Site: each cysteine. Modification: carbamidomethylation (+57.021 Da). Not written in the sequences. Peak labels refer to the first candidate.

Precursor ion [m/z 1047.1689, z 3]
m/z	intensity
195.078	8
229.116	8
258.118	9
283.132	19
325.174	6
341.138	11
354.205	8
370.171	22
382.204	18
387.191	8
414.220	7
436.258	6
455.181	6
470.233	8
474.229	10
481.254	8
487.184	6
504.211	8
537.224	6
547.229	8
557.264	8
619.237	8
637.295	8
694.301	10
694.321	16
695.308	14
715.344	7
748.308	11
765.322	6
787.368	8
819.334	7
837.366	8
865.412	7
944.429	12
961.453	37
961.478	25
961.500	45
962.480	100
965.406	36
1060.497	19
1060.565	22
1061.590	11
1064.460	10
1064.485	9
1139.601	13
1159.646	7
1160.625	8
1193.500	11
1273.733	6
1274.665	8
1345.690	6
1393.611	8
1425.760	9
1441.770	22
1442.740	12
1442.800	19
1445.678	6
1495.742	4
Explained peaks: 387.191 y3 +PDR; 474.229 y4 +S; 637.295 y5 +Y; 694.321 y6 +G; 961.478 y9 +PGI; 481.254 y9++; 1060.565 y10 +V; 1159.646 y11 +V; 1274.665 y12 +N[+0.9840]; 1345.690 y13 +A; 1442.740 y14 +P; 341.138 b3 +NPE; 455.181 b4 +N; 765.322 b6 +YF; 965.406 b8 +AE; 1064.460 b9 +V; 1193.500 b10 +E; 370.171 y3-NH3; 944.429 y9-NH3; 865.412 y17-H2O++; 195.078 b2-NH3; 748.308 b6-NH3; 819.334 b7-NH3; 1445.678 b13-H2O; 504.211 PENY internal
Interpretation: NPENYFAEVEQAAFSPAN[+0.9840]VVPGIGYSPDR
ID confidence: favoured, 70%
Alternative assignments: NPENYFAEVEQAAFSPANVVPGIGYSPDR isolated at M+1 [outside chance, 25%]
Deamidation and a 13C precursor both add about 1 Da.

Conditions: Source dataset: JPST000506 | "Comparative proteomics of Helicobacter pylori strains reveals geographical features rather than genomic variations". Recorded for this sample: organism: Helicobacter pylori. The proteins had been digested by trypsin.